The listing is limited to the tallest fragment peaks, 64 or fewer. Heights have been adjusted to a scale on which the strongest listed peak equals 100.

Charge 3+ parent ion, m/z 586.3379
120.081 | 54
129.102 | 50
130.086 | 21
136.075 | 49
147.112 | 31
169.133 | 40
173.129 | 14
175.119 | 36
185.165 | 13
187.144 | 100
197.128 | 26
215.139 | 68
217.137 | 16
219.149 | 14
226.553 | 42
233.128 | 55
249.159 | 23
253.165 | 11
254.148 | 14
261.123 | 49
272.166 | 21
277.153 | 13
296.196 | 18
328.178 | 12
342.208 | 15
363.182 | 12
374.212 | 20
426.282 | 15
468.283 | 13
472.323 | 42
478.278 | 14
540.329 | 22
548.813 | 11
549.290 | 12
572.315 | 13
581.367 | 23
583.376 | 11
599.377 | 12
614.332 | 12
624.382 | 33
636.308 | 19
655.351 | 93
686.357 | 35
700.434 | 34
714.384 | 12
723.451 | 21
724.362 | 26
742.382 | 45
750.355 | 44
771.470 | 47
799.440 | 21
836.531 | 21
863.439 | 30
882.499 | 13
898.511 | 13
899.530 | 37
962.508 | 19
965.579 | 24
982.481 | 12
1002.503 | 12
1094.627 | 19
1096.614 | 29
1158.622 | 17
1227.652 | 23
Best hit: TLVATLPVVLNSLM(+15.99)NR
ID confidence: 99%
Close rivals: none in contention
Molecular formula: C77H137N21O23S | Calculated mass: 1755.9917 Da | Error: +0.1 ppm | Explained intensity: 30% | Bond coverage: 7 of 15 | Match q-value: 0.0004 | Organism: Fervidobacterium pennivorans | Stretches of unproven order: T1-L2, V3-L6, P7-V8, S12-N15
Explained peaks:
175.119,y1
187.144,a2
197.128,b2-H2O
215.139,b2
296.196,b3-H2O
468.283,b5-H2O
572.315,y5-CH4SO
581.367,b6-H2O
599.377,b6
636.308,y5
686.357,y6-CH4SO
750.355,y6
799.440,y7-CH4SO
863.439,y7
898.511,y8-CH4SO
962.508,y8
1094.627,y10-CH4SO
1158.622,y10

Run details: Species sampled: Fervidobacterium pennivorans DSM 9078. Digestion was done with trypsin. Spectra were acquired on Orbitrap Exploris 480.